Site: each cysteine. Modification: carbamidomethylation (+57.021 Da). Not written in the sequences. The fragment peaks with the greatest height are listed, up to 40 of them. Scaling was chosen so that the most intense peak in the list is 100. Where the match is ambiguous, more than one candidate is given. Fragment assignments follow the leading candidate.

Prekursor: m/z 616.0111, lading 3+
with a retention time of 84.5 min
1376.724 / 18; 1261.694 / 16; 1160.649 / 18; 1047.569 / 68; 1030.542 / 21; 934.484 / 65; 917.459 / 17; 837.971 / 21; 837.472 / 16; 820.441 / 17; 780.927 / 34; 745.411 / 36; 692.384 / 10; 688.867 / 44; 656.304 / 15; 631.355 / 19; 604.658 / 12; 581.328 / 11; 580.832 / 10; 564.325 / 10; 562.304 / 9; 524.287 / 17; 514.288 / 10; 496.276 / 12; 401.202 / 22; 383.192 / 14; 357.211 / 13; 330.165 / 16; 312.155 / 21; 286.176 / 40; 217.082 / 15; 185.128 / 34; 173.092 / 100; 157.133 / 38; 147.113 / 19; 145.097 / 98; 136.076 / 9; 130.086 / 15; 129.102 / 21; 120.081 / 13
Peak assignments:
147.113  y1
564.325  y4
692.384  y5
820.441  y6
934.484  y7
1047.569  y8
524.287  y8^2+
1160.649  y9
580.832  y9^2+
1261.694  y10
631.355  y10^2+
1376.724  y11
688.867  y11^2+
745.411  y12^2+
780.927  y13^2+
837.472  y14^2+
173.092  b2
286.176  b3
357.211  b4
129.102  y1-H2O
130.086  y1-NH3
917.459  y7-NH3
1030.542  y8-NH3
145.097  a2
157.133  AL-CO internal
185.128  AL internal
217.082  DT internal
312.155  IDT-H2O internal
330.165  IDT internal
401.202  AIDT internal
120.081  Imm-F
581.328  y9^2+ isotope
837.971  y14^2+ isotope
Peptide: TALAIDTIINQQRFNK (prob. 99%)
Precursor mass error: +0.3 ppm | Organism: Trichoplusia ni | Order not shown by the fragments: T1-A2, R13-N15

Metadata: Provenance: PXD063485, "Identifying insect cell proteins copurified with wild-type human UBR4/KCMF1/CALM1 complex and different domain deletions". The analysed material came from Trichoplusia ni. Complexes overexpressed in High Five cells, purified by HisTrap and size-exclusion chromatography; in-solution urea denaturation, DTT/IAA, digestion with trypsin, LysC or AspN (semi-specific N-terminal search); Orbitrap Exploris 480. The sample: strain: High Five cells; material: purified recombinant human UBR4/KCMF1/CALM1 complex with copurified insect proteins; extract: HisTrap affinity and size-exclusion purification. Enzyme used for proteolysis: trypsin. The instrument in this experiment was Orbitrap Exploris 480; ions were fragmented by HCD.